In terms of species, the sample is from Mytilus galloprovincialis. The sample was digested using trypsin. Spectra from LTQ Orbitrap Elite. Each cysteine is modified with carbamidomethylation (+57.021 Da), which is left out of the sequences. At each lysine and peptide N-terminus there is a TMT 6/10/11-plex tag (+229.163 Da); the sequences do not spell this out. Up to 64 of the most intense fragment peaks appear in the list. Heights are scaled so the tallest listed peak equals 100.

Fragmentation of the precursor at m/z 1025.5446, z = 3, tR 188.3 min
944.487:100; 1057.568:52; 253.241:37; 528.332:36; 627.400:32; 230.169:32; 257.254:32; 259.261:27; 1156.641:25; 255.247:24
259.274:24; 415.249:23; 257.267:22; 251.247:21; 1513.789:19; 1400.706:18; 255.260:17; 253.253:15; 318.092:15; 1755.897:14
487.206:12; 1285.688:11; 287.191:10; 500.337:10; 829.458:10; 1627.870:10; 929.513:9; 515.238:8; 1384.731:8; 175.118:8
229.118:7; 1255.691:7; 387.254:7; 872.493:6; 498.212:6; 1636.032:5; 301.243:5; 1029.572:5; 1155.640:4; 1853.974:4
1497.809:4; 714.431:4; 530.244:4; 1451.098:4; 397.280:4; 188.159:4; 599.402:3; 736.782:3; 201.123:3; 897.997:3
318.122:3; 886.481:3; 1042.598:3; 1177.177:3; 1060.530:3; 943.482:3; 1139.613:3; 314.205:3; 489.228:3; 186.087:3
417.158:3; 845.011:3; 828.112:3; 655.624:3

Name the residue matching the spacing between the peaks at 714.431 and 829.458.
The peaks are 115.027 apart, matching aspartate (D) with residue mass 115.027.

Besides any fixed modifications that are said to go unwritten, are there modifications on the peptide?
Yes. Reportable: oxidation on M21.

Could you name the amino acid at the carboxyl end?
Arginine, symbol R.

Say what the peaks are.
b7: 944.487
b8: 1057.568
b3: 528.332
b4: 627.400
intact tag: 230.169
b9: 1156.641
b2: 415.249
y11-CH4SO: 1513.789
y10-CH4SO: 1400.706
int SDD: 318.092
y9-CH4SO: 1285.688
b1: 287.191
a3: 500.337
b6: 829.458
y6-CH4SO: 929.513
y4-CH4SO: 515.238
y1: 175.118
int DL: 229.118
a2: 387.254
y5-CH4SO: 872.493
a8: 1029.572
b5: 714.431
a4: 599.402
int DL-CO: 201.123
y2-NH3: 318.122
y7-CH4SO: 1042.598
b9-NH3: 1139.613
int VSDD: 417.158

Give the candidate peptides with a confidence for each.
GQLVSDDLVVELIDENLGKPM[+15.9949]CR
Estimated confidence: 0.99